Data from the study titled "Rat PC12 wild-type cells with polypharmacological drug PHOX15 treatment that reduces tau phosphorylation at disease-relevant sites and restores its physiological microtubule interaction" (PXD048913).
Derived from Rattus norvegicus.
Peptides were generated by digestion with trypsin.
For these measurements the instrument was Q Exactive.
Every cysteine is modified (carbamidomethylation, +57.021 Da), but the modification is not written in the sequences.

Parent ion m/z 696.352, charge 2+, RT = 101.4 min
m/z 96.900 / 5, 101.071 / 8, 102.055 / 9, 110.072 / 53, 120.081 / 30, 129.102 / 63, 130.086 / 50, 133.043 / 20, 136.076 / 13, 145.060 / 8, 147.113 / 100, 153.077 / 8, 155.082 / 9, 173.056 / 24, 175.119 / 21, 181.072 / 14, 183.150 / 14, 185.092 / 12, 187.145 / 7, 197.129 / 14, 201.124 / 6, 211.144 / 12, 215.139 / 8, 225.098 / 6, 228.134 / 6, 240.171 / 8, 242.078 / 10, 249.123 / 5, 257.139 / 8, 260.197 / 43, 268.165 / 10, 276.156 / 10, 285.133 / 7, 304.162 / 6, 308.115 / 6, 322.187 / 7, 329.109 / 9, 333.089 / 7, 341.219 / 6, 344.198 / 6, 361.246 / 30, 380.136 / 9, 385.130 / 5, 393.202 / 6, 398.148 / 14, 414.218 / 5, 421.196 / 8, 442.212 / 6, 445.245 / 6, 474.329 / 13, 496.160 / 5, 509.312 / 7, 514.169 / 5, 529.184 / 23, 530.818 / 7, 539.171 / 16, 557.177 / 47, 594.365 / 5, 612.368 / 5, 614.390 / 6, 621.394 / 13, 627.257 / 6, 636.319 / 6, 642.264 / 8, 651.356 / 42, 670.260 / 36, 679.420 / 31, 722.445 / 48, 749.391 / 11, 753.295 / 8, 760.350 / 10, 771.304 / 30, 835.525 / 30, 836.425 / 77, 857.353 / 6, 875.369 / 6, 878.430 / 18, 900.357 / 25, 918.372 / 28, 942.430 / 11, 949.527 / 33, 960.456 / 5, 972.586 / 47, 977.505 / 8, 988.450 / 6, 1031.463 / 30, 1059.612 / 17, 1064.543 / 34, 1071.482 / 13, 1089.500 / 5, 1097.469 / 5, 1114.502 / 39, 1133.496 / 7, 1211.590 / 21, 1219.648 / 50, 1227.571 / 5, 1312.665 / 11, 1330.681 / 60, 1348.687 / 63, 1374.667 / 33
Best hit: [+43.0058]-ECSHITFLTIK (prob. 90%)
Chemical formula: C61H98N16O19S | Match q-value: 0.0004 | Protein's organism: Rattus norvegicus | Neutral mass: 1390.689 Da | Residues whose order the peaks leave open: none
Assigned peaks: 147.113 (y1); 129.102 (y1-H2O); 110.072 (H immonium); 130.086 (y1-NH3); 1219.648 (y10); 722.445 (y6); 557.177 (b4); 972.586 (y8); 260.197 (y2); 1114.502 (b9-H2O); 670.260 (b5); 361.246 (y3); 1031.463 (b8); 835.525 (y7); 120.081 (F immonium); 771.304 (b6); 918.372 (b7); 900.357 (b7-H2O); 173.056 (b1); 529.184 (a4); 133.043 (C(cam) immonium); 1059.612 (y9); 539.171 (b4-H2O); 197.129 (int IT-H2O); 621.394 (y5); 474.329 (y4); 102.055 (E immonium); 145.060 (a1); 215.139 (int IT); 753.295 (b6-H2O); 642.264 (a5); 187.145 (int IT-CO); 333.089 (b2); 225.098 (int SH); 385.130 (int CSH); 249.123 (int TF); 1227.571 (b10-H2O)